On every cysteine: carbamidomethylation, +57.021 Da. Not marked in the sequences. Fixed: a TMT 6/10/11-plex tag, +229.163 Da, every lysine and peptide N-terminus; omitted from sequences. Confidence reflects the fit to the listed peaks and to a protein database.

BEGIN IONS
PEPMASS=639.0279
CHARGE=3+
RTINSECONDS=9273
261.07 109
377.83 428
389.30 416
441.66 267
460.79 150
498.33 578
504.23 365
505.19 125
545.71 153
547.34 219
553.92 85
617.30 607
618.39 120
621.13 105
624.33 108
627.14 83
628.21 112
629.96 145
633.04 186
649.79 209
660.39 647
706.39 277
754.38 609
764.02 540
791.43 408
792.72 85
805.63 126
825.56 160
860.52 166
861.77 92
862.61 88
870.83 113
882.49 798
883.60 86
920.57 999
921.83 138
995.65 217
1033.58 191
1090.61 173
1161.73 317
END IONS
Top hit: LGFLMELGAHLDTIR - 0.99
PTMs: only the fixed ones | Monoisotopic mass: 1914.0600 Da | Explained intensity: 90% | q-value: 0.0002 | Observed mass: 1914.062 Da
Identified fragments: 377.83 (y6^2+), 389.30 (y3), 441.66 (y8^2+), 460.79 (b6^2+), 498.33 (y9^2+), 504.23 (y4), 505.19 (y4 isotope), 545.71 (b8^2+), 547.34 (b3), 553.92 (y10-H2O^2+), 617.30 (y5), 618.39 (y5 isotope), 628.21 (y11^2+), 633.04 (precursor-H2O^3+), 649.79 (b10^2+), 660.39 (b4), 706.39 (b11^2+), 754.38 (y6), 764.02 (b12^2+), 791.43 (b5), 805.63 (b13-H2O^2+), 825.56 (y7), 870.83 (b14^2+), 882.49 (y8), 883.60 (y8 isotope), 920.57 (b6), 995.65 (y9), 1033.58 (b7), 1090.61 (b8), 1161.73 (b9)

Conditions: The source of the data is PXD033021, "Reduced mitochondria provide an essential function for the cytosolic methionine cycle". The biological source of the sample is Paratrimastix pyriformis. The sample: material: cells; tmt channels: differential centrifugation subcellular fractions (LOPIT). Proteins were subjected to digestion with trypsin. The spectra come from Orbitrap Fusion, and fragmentation was by CID. Fragment m/z values are accurate only to about 0.5.